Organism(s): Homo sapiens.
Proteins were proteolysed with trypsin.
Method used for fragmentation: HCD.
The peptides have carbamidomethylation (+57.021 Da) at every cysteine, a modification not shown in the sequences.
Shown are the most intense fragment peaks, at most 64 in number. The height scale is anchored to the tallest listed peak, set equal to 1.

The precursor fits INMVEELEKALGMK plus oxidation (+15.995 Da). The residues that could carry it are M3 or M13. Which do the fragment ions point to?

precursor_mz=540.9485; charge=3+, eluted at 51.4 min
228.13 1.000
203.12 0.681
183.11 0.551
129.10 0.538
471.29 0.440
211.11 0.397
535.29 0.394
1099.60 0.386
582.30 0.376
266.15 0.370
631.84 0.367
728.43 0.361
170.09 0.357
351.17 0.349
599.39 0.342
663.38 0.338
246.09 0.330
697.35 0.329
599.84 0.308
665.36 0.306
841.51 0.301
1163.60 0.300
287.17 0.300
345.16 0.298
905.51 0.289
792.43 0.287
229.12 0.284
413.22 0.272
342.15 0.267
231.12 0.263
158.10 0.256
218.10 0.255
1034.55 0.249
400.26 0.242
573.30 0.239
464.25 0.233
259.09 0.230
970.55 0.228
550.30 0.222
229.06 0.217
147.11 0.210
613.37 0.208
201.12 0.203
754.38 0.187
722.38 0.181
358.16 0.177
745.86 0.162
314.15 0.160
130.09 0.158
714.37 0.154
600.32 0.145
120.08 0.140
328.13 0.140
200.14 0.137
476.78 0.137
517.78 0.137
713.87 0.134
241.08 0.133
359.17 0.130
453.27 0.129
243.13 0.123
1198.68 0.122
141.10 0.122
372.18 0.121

y5 at 535.29, y10^2 at 582.30 and y11^2 at 631.84 can be explained by M13 but not by M3. The site turns out to be M13: INMVEELEKALGM(+15.99)K.

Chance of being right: 0.99
Assignments:
  129.10 y1-18
  130.09 y1-17
  147.11 y1
  200.14 a2
  211.11 b2-17
  228.13 b2
  287.17 y3-64
  342.15 b3-17
  345.16 internal-NMV
  351.17 y3
  358.16 internal-VEE
  359.17 b3
  372.18 internal-EEL
  400.26 y4-64
  464.25 y4
  471.29 y5-64
  517.78 y9^2
  535.29 y5
  550.30 y10-64^2
  573.30 y10-18^2
  582.30 y10^2
  599.39 y6-64
  599.84 y11-64^2
  631.84 y11^2
  663.38 y6
  665.36 y12-64^2
  697.35 y12^2
  722.38 y13-64^2
  728.43 y7-64
  745.86 y13-17^2
  754.38 y13^2
  792.43 y7
  841.51 y8-64
  905.51 y8
  970.55 y9-64
  1034.55 y9
  1099.60 y10-64
  1163.60 y10